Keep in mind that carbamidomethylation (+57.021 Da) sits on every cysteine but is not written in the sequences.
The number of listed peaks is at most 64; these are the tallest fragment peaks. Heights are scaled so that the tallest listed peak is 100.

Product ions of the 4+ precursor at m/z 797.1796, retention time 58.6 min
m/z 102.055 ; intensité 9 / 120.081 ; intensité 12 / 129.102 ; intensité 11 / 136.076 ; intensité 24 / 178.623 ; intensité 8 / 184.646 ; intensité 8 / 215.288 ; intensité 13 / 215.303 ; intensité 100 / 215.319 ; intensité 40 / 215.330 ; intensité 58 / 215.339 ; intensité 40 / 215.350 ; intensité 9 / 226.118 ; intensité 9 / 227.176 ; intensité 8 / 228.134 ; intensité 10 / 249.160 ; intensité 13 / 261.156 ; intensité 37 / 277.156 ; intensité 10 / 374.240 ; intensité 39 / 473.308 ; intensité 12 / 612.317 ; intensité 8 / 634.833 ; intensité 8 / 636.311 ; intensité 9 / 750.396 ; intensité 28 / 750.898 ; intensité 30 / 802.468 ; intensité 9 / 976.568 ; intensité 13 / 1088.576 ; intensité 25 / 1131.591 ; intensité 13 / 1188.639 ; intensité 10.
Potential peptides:
* IYSLREPQTPTNVIILSEAEEESLVLNK (confidence 90%)
Mods: none
Monoisotopic mass: 3184.6867 Da
Share of listed intensity explained: 43%
Species: Homo sapiens
Measured neutral mass: 3184.689 Da
Order not fixed by the main ion series: I1-Y2, S3-T9, P10-V13, I14-E18, A19-E21, E22-L24, N27-K28
Fragment assignments:
ion	m/z
imm(E)	102.055
y1-H2O	129.102
imm(Y)	136.076
a2	249.160
y2	261.156
b2	277.156
y3	374.240
y4	473.308
b11-H2O(2+)	634.833
b13(2+)	750.396
b13(2+) iso1	750.898
y7	802.468
b9	1088.576
y10	1131.591

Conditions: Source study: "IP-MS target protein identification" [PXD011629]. Sample details: material: SDS-PAGE gel band of immunoprecipitate; treatment: immunoprecipitation with monoclonal antibody; extract: antibody pull-down, in-gel digest. Proteolysis was carried out with trypsin. Fragmentation type: HCD.